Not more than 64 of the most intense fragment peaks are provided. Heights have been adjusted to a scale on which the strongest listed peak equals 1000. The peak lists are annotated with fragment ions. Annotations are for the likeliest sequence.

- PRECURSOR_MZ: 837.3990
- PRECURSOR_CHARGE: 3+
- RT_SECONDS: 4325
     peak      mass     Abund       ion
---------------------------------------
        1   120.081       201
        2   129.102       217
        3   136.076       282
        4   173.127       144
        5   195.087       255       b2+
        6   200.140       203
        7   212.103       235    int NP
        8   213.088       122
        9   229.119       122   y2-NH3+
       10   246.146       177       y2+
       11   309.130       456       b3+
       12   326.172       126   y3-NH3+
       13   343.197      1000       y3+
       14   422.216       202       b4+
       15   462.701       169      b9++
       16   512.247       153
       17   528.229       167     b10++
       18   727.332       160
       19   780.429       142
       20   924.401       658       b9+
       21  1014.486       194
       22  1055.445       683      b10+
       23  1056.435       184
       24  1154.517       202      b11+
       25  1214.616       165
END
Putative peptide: GHNIC[Carbamidomethyl]GVDAMVSTVTATHTTNPNL, probability 0.90
Chemical formula: C103H168N32O37S2
Precursor error: +2.5 ppm
Protein: Cysteine proteinase (LOC544144, A0A3Q7GB74)
Protein positions: 350-373
Neutral mass: 2509.175 Da
Order not fixed by the main ion series: G1-H2, C5-A9, S12-N21, N23-L24

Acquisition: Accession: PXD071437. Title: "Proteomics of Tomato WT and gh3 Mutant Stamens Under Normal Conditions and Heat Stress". Material from Solanum lycopersicum was analysed. Protease: trypsin. The data come from Q Exactive.